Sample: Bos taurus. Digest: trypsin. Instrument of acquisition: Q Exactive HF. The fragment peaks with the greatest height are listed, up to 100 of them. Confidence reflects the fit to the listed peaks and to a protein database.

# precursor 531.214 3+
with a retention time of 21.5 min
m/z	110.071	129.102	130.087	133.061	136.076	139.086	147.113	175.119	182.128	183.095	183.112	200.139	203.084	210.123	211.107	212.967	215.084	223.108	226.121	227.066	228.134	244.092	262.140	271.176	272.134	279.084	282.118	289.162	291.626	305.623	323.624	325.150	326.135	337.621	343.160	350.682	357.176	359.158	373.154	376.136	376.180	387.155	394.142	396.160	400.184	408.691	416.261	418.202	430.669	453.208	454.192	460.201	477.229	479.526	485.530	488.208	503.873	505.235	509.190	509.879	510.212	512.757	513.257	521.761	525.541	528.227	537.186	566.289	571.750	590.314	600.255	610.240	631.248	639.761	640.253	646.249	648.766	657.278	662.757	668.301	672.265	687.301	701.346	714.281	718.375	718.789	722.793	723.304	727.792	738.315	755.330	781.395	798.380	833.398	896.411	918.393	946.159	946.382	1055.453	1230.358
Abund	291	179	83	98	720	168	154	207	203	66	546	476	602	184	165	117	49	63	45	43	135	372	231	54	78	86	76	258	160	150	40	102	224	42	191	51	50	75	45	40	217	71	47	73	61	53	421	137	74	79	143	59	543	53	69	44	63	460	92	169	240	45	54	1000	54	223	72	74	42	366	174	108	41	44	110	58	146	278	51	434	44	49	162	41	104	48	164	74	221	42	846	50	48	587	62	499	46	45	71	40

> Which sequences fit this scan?
M[+15.9949]MNGSHYSYSENR
Estimated probability: 85%
Other possibilities: MM[+15.9949]NGSHYSYSENR, 10%
Localization is not certain.

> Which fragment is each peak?
110.071,imm. H
136.076,imm. Y
175.119,y1
215.084,b2-CH4SO
272.134,y2-NH3
279.084,b2
282.118,int(GSH)
289.162,y2
326.135,y5-NH3²⁺
337.621,b6²⁺
396.160,int(NGSH)
418.202,y3
488.208,y4-NH3
505.235,y4
509.879,prec-CH4SO³⁺
510.212,prec-CH4SO³⁺ 13C
525.541,prec-NH3³⁺
528.227,y8²⁺
537.186,b5
571.750,y9²⁺
600.255,y10²⁺
610.240,b6-CH4SO
648.766,y11-NH3²⁺
657.278,y11²⁺
668.301,y5
714.281,y12-NH3²⁺
722.793,y12²⁺
738.315,y6-NH3
755.330,y6
918.393,y7
1055.453,y8
Likely interfering peptide: QVDQLTNDK (2+, m/z 530.77): y1 147.113, b2 228.134, y2 262.140, b3 343.160, y3 376.180, y4 477.229, y5 590.314, y6 718.375, y7 833.398